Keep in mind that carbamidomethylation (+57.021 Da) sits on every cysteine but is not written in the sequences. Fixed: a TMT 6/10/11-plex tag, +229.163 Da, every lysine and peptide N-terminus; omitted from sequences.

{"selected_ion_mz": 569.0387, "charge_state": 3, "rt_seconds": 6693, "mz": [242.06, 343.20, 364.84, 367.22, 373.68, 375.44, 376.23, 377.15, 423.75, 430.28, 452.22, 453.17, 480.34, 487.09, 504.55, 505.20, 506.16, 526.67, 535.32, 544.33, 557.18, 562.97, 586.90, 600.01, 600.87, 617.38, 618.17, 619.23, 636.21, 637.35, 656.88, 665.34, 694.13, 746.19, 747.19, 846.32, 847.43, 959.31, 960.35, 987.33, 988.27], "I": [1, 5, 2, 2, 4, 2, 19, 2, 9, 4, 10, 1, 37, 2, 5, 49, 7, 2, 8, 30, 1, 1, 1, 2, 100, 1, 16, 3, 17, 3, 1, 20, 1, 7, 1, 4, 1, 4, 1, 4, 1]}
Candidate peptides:
* LPPVPLLQLEK | very strong
Mods: only the fixed ones
Molecular formula: C76[13C]8H143N15[15N]2O19
Calculated mass: 1704.0955 Da
Mass error: -0.7 ppm
Matched intensity: 88%
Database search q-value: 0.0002
From protein: Tripartite motif-containing protein 67 (Trim67, Q505D9)
Precursor neutral mass: 1704.094 Da
Order not shown by the fragments: P2-V4
Matched peaks: 376.23 is y1+, 505.20 is y2+, 618.17 is y3+, 746.19 is y4+, 373.68 is y4++, 430.28 is y5++, 343.20 is b1+, 636.21 is b4+, 367.22 is b5++, 846.32 is b6+, 423.75 is b6++, 959.31 is b7+, 480.34 is b7++, 544.33 is b8++, 600.87 is b9++, 665.34 is b10++, 377.15 is y1+ iso1, 506.16 is y2+ iso1, 619.23 is y3+ iso1, 637.35 is b4+ iso1, 747.19 is y4+ iso1, 847.43 is b6+ iso1, 960.35 is b7+ iso1

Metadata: The sample is from Mus musculus. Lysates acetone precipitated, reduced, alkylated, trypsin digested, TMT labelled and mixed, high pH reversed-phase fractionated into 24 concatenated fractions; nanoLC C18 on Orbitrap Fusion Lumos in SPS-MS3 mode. The protease here was trypsin. The data were collected using CID fragmentation. Fragments were measured at unit resolution, so match them within 0.5 m/z.